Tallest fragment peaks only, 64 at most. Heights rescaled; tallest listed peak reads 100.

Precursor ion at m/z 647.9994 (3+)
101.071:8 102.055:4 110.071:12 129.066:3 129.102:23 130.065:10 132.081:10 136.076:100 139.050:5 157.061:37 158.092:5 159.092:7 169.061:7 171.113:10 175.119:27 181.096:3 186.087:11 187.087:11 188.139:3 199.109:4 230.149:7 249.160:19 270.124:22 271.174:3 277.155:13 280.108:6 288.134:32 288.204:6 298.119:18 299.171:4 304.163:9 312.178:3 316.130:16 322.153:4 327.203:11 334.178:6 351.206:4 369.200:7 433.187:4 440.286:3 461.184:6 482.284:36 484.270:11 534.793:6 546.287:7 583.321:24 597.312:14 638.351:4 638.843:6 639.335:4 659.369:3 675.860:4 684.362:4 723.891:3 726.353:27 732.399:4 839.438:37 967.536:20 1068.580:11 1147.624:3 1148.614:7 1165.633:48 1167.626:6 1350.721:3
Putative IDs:
  EWYLGQPTKLEDLGHR, probability 0.99
PTMs: none
Matched intensity: 76%
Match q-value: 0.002
Order not fixed by the main ion series: E1-W2, G5-Q6
Peak identities: 101.071 (imm. Q) | 102.055 (a1) | 110.071 (imm. H) | 136.076 (imm. Y) | 158.092 (y1-NH3) | 159.092 (imm. W) | 171.113 (internal-LG) | 175.119 (y1) | 181.096 (internal-PT-H2O) | 186.087 (internal-GQ) | 199.109 (internal-PT) | 230.149 (internal-TK) | 249.160 (internal-YL-CO) | 277.155 (internal-YL) | 288.134 (a2) | 298.119 (b2-H2O) | 299.171 (internal-LGQ) | 312.178 (y2) | 316.130 (b2) | 327.203 (internal-PTK) | 334.178 (internal-YLG) | 369.200 (y3) | 440.286 (internal-PTKL) | 461.184 (b3-H2O) | 482.284 (y4) | 484.270 (y8++) | 534.793 (y9++) | 583.321 (y10++) | 597.312 (y5) | 638.843 (y11-NH3++) | 675.860 (y12++) | 723.891 (y13-NH3++) | 726.353 (y6) | 732.399 (y13++) | 839.438 (y7) | 967.536 (y8) | 1068.580 (y9) | 1147.624 (y10-H2O) | 1148.614 (y10-NH3) | 1165.633 (y10) | 1350.721 (y12)

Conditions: Organism(s): Haloferax volcanii. Sample conditions: material: cytoplasmic extract, nickel affinity eluate; extract: His6-tag co-affinity isolation, tryptic digest. enzyme=trypsin. Run on LTQ Orbitrap Velos, fragmented with HCD.